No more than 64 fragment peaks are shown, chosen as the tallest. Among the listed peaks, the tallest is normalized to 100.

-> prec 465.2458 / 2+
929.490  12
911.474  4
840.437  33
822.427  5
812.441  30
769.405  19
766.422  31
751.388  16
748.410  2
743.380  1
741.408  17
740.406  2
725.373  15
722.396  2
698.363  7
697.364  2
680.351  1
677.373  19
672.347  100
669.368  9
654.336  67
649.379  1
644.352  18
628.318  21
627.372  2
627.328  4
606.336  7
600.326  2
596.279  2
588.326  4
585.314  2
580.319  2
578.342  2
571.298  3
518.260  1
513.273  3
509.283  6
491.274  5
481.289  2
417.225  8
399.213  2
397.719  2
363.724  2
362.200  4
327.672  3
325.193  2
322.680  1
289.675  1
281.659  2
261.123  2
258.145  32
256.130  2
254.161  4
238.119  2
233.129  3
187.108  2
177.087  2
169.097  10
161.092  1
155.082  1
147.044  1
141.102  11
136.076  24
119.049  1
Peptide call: YPRPGTPAA 99%
Mods: none | Calculated monoisotopic mass: 928.4767 Da | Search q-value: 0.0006 | From protein: Threonylcarbamoyladenosine tRNA methylthiotransferase (CDKAL1, Q5VV42) | Position in protein: 395-403 | Taxon: Homo sapiens
Ions assigned:
161.092 y2
258.145 y3
669.368 y7
766.422 y8
261.123 b2
417.225 b3
571.298 b5
672.347 b6
769.405 b7
840.437 b8
748.410 y8-H2O
399.213 b3-H2O
654.336 b6-H2O
327.672 b6-H2O++
751.388 b7-H2O
822.427 b8-H2O
233.129 a2
644.352 a6
741.408 a7
812.441 a8
929.490 precursor
141.102 int(PA-CO)
155.082 int(PG)
169.097 int(PA)
238.119 int(PGT-H2O)
254.161 int(PR)
256.130 int(PGT)
509.283 int(PRPGT)
606.336 int(PRPGTP)
136.076 Y immonium

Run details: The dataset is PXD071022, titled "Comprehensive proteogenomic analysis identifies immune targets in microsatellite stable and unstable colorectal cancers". The origin of the sample is Homo sapiens. Sample conditions: material: primary tumor tissue (colon); clinical group: colorectal adenocarcinoma; extract: HLA class I peptides (W6/32 immunoprecipitation). Protease: none. The mass spectrometer was Orbitrap Ascend.